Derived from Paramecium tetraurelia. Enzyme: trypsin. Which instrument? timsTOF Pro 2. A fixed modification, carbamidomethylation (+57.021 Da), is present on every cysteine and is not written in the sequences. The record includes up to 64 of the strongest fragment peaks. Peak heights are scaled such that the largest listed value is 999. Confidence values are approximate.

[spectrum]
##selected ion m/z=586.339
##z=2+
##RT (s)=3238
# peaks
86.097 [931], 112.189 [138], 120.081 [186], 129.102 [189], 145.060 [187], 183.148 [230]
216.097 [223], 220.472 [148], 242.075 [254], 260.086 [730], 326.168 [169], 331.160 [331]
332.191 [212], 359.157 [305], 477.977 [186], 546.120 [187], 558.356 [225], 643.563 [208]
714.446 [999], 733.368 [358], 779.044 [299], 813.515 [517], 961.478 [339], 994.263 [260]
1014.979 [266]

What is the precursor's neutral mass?
First m/z − 1.00728, then × 2: 1170.663 Da.

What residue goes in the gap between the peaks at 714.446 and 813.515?
Observed 99.069, residue mass 99.068, matched to valine (V).

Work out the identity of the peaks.
332.191 is y3, 558.356 is y5, 714.446 is y7, 813.515 is y8, 145.060 is b2, 260.086 is b3, 359.157 is b4, 129.102 is y1-H2O, 242.075 is b3-H2O, 331.160 is a4, 86.097 is immonium L/I

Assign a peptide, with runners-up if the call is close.
GSDVVGVLIANK
Estimated confidence: 0.99
Not ruled out: -

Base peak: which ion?
The peak at m/z 714.446 belongs to y7, i.e. the last 7 residues (GVLIANK), charge 1+.

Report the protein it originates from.
Uncharacterized protein (GSPATT00028427001, A0BFS5), residues 116 to 127; it is shared, with other genes numbering 2.